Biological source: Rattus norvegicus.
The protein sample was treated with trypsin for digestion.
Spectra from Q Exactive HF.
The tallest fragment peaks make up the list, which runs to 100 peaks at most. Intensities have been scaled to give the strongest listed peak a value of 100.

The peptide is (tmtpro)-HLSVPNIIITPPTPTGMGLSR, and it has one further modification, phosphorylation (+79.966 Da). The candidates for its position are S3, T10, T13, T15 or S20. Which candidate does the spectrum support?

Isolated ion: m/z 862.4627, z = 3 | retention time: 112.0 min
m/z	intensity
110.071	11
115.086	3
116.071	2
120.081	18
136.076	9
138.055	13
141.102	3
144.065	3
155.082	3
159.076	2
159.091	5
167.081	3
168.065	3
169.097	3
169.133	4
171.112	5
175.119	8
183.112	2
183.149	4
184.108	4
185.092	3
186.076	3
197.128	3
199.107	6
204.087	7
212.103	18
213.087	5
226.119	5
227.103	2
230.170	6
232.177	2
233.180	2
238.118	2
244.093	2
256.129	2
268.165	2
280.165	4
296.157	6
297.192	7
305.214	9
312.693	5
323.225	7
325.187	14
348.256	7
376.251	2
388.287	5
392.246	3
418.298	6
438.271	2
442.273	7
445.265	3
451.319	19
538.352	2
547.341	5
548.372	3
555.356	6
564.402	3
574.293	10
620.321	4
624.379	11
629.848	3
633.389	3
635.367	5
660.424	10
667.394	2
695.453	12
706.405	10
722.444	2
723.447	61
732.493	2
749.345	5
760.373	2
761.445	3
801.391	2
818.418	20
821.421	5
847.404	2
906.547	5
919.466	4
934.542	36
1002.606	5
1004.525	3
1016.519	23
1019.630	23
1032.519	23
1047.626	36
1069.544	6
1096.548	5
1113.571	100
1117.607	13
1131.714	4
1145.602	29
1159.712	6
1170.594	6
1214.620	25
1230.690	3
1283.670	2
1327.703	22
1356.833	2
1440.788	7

Modification site S3, peptide (tmtpro)-HLS(ph)VPNIIITPPTPTGMGLSR. A fit to b6+ at 1032.519, b7+ at 1145.602 and y12+ at 1214.620 is obtained with S3 and not with T10. The evidence from y11+ at 1113.571, b7+ at 1145.602 and y12+ at 1214.620 fits S3 and not T13. The evidence from y11+ at 1113.571, b7+ at 1145.602 and y12+ at 1214.620 fits S3 and not T15.

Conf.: 0.99
Annotated peaks:
- 110.071: imm. H
- 159.076: int(TG)
- 169.133: int(VP-CO)
- 171.112: int(GL)
- 175.119: y1+
- 184.108: int(PN-CO)
- 197.128: int(VP)
- 199.107: int(TP)
- 212.103: int(PN)
- 238.118: int(PTG-H2O)
- 256.129: int(PTG)
- 305.214: intact tag
- 312.693: b3-H3PO4++
- 325.187: int(PNI)
- 438.271: int(PNII)
- 442.273: b1+
- 555.356: b2+
- 620.321: y6+
- 624.379: b3-H3PO4+
- 629.848: b8++
- 723.447: b4-H3PO4+
- 801.391: y8-NH3+
- 818.418: y8+
- 821.421: b4+
- 919.466: y9+
- 934.542: b6-H3PO4+
- 1004.525: a6+
- 1016.519: y10+
- 1032.519: b6+
- 1047.626: b7-H3PO4+
- 1096.548: y11-NH3+
- 1113.571: y11+
- 1117.607: a7+
- 1145.602: b7+
- 1214.620: y12+
- 1327.703: y13+
- 1440.788: y14+